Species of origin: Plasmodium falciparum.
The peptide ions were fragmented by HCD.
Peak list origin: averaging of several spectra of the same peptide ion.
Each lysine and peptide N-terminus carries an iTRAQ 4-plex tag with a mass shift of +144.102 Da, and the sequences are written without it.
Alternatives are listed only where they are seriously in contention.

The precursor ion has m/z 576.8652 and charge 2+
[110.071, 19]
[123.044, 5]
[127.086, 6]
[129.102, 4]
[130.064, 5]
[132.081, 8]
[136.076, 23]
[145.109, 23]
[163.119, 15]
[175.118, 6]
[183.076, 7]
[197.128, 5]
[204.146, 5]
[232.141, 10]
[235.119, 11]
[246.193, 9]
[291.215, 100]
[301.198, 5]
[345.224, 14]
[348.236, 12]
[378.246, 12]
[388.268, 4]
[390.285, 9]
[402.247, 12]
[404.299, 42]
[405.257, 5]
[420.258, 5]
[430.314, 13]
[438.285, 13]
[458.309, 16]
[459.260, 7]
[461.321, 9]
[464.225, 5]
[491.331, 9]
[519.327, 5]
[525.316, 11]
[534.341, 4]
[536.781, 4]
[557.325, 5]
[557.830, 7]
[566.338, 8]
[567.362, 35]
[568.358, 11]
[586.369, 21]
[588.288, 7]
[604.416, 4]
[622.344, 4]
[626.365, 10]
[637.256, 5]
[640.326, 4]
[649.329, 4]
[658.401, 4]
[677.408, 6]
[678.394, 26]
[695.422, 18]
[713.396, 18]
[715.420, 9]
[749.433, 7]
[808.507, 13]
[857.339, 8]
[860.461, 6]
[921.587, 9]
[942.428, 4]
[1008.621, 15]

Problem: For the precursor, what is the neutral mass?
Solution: The neutral mass is 1151.716 Da, from (m/z − 1.00728) × 2.

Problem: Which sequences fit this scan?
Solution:
  SLIQYIK (high)

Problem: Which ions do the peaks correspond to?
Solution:
291.215,y(1)
404.299,y(2)
567.362,y(3)
695.422,y(4)
808.507,y(5)
921.587,y(6)
232.141,b(1)
345.224,b(2)
458.309,b(3)
586.369,b(4)
749.433,b(5)
677.408,y(4)-H2O
678.394,y(4)-NH3
204.146,a(1)
430.314,a(3)
568.358,parent-NH3++
136.076,immonium Y
145.109,whole tag